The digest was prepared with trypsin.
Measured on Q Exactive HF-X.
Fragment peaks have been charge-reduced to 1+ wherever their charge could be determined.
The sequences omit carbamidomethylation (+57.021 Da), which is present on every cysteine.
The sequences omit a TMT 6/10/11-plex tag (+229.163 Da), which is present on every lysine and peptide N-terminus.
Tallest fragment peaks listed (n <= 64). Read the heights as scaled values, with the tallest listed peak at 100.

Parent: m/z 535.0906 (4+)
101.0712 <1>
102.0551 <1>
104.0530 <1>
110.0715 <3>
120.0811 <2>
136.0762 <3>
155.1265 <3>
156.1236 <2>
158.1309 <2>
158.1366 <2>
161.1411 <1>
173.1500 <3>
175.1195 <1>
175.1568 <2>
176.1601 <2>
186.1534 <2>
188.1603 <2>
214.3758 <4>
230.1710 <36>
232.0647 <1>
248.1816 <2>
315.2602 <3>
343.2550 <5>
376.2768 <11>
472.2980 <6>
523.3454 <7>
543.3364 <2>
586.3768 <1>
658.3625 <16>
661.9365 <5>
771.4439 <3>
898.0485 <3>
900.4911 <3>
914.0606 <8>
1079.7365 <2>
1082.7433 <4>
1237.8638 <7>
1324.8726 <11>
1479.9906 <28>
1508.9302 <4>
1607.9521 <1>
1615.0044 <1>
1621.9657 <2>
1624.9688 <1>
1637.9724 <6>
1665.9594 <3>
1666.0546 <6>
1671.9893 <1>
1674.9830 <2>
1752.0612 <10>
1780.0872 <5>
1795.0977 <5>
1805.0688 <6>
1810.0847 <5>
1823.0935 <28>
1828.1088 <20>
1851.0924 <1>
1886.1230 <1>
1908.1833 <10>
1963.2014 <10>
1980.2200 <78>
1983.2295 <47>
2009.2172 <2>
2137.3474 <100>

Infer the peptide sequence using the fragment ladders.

At charge 4+, a precursor m/z of 535.0906 gives a neutral mass of 2136.333 Da.

Starting from water plus a proton (19.018), the y series reads from the C-terminus:
y1 376.2768: +357.2590 = K(+229.16)
y2 523.3454: +147.0686 = F
y4 1237.8638: +714.5184 = maybe K(+229.16) + K(+229.16)
y6 1479.9906: +242.1268 = a gap consistent with E + L/I
y 1666.0546: +186.0640 = a gap consistent with W, or A + D, or E + G
y 1795.0977: +129.0431 = E
Step from the last y ion to MH+: 342.24 = L/I with the terminal +229.16

b fragments, read from the N-terminus, starting with one proton (1.007):
b1 343.2550: +342.2477 = L/I with the terminal +229.16
b2 472.2980: +129.0430 = E
b3 543.3364: +71.0384 = A
b4 658.3625: +115.0261 = D
b5 771.4439: +113.0814 = L/I
b6 900.4911: +129.0472 = E
b8 1615.0044: +714.5133 = maybe K(+229.16) + K(+229.16)
From the final b ion to the whole peptide (MH+ minus water): 504.33 = a gap consistent with F + K(+229.16)

Partial sequence: LEADLE(714.5133 Da)FK. Each L may be isoleucine.

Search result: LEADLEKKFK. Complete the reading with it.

The gap of 714.5133 is K[TMT6plex]K[TMT6plex], calculated 714.516.
Whole peptide: calculated 2136.333 Da, measured 2136.333.

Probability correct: 0.99
Assignments: 2137.35 precursor; 230.17 tag ion; 1479.99 y6; 658.36 b4; 376.28 y1; 523.35 y2; 1237.86 y4; 1666.05 y8; 472.30 b2; 343.26 b1; 1795.10 y9; 315.26 a1; 900.49 b6; 898.05 y9++; 771.44 b5; 120.08 imm. F; 543.34 b3; 102.06 imm. E; 1615.00 b8